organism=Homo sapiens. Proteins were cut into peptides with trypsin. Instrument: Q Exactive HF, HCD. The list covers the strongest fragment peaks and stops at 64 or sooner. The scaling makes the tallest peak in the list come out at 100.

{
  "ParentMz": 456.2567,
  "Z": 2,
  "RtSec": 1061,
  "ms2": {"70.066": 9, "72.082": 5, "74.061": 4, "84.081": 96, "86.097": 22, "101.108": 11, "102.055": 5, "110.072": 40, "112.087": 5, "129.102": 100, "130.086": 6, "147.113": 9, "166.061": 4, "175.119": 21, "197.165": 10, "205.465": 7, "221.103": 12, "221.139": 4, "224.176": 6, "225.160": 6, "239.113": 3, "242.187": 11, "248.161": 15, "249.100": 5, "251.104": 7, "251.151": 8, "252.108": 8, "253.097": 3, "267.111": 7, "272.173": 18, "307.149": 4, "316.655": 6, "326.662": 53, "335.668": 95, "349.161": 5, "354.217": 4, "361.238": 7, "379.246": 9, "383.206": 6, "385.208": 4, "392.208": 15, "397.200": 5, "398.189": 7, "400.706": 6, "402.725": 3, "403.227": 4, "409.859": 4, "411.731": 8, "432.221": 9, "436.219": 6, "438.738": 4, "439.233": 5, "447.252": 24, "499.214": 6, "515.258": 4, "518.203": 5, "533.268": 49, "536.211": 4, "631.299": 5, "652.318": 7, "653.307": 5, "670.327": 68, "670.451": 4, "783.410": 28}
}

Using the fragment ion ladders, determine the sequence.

Precursor: m/z 456.2567; charge: 2+; neutral mass: 910.499 Da.

y ions, from the C-terminus, starting at water plus a proton (19.018):
y1 175.119: +156.101 = R
y3 432.221: +257.102 = perhaps A + W, or E + Q (order unknown)
y4 533.268: +101.047 = T
y5 670.327: +137.059 = H
y6 783.410: +113.083 = L/I
Intact peptide (MH+) less the final y ion: 128.10 = K

b series, read from the N-terminus, beginning at a proton (1.007):
b2 242.187: +241.180 = perhaps K + L/I (order unknown)
b3 379.246: +137.059 = H

Reading, N- to C-terminus: KLHT[257.102]R (unresolved stretches are given as masses). Each L may be isoleucine.

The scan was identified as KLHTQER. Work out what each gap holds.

Gap 257.102 -> QE (257.101)
Peptide mass: 910.498 Da (calculated).

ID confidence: confident, 98%
Explained peaks: 175.119 y(1) +R, 432.221 y(3) +QE, 533.268 y(4) +T, 670.327 y(5) +H, 335.668 y(5)++, 783.410 y(6) +L, 392.208 y(6)++, 242.187 b(2) +KL, 379.246 b(3) +H, 515.258 y(4)-H2O, 652.318 y(5)-H2O, 326.662 y(5)-H2O++, 383.206 y(6)-H2O++, 224.176 b(2)-H2O, 225.160 b(2)-NH3, 361.238 b(3)-H2O, 101.108 a(1), 447.252 parent-H2O++, 221.103 internal-HT-H2O, 239.113 internal-HT, 251.151 internal-LH, 74.061 imm. T, 84.081 imm. K-NH3, 86.097 imm. L/I, 102.055 imm. E, 110.072 imm. H, 112.087 imm. R-NH3